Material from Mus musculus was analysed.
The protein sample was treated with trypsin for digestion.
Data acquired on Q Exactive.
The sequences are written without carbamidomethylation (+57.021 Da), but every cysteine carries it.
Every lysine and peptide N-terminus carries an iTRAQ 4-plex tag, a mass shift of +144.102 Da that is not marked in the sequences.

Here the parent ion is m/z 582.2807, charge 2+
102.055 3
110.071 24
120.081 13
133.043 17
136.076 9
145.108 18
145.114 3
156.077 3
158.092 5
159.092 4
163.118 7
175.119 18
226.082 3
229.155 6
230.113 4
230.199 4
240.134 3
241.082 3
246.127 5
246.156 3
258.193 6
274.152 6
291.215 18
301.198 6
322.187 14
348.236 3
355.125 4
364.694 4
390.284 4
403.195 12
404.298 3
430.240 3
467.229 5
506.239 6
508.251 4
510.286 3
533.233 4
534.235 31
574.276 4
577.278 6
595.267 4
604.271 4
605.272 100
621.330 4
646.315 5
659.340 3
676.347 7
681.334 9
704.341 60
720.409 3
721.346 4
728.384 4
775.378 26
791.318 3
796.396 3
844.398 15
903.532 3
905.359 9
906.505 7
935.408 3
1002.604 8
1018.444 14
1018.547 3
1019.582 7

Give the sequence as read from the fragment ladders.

Precursor neutral mass is 1162.547 Da (m/z 582.2807, charge state 2+).

Beginning at a proton (1.007), read the b ions from the N-terminus:
b1 274.152: +273.145 = E with the terminal +144.10
b2 403.195: +129.043 = E
b3 534.235: +131.040 = M
b4 605.272: +71.037 = A
b5 704.341: +99.069 = V
b6 775.378: +71.037 = A
b7 935.408: +160.030 = C(+57.02)
From: last b ion; to: whole peptide (MH+ - H2O); difference: 210.14 = a gap that fits L/I + P (order open)

These singly charged ions give only part of the sequence: EEMAVAC[gap 210.14].

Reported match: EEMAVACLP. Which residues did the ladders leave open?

210.14 = LP (calculated 210.137)
Total: 1162.548 Da calculated, 1162.547 Da from the precursor.

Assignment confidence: confident, 99%
Fragment ions:
immonium E: 102.055
immonium C(cam): 133.043
intact tag: 145.108
y2: 229.155
a1: 246.156
b1: 274.152
b2: 403.195
a3: 506.239
b3: 534.235
a4: 577.278
b4: 605.272
a5: 676.347
b5: 704.341
b6: 775.378
b7: 935.408